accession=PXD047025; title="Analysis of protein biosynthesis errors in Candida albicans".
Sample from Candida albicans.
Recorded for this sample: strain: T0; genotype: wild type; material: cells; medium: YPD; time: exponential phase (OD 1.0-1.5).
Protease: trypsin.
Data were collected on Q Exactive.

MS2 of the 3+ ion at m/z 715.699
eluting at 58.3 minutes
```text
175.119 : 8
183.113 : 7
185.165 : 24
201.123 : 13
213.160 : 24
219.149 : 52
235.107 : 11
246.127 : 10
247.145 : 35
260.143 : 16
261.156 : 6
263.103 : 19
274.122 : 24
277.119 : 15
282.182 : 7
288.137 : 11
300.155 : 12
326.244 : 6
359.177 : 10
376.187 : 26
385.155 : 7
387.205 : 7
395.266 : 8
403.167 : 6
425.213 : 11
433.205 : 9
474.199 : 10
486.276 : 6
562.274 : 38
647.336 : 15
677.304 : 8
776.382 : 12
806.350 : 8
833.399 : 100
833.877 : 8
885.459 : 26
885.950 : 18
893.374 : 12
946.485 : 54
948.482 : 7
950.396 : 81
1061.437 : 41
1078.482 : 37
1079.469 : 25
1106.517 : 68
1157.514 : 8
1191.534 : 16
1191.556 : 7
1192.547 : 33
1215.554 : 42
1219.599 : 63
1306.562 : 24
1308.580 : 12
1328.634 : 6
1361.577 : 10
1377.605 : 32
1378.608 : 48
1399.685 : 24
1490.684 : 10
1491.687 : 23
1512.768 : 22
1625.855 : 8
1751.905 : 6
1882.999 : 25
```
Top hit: FDLGSLLALHGEGSTEEKGK[Carbamidomethyl] [0.25]; alternatively FDLGSLLALHGEGSTEE[Carbamidomethyl]KGK [0.15]; alternatively FDLGSLLALHGEGSTE[Carbamidomethyl]EKGK [0.15]; alternatively FDLGSLLALHGEGSTEEK[Carbamidomethyl]GK [0.10]
Same sequence; the site is what is uncertain.
Measured neutral mass: 2144.075 Da
Assignments (first sequence): 261.156 = y2; 647.336 = y5; 1215.554 = y11; 1328.634 = y12; 1399.685 = y13; 1512.768 = y14; 1625.855 = y15; 885.459 = y17^2+; 1882.999 = y18; 263.103 = b2; 376.187 = b3; 433.205 = b4; 1751.905 = y17-H2O; 235.107 = a2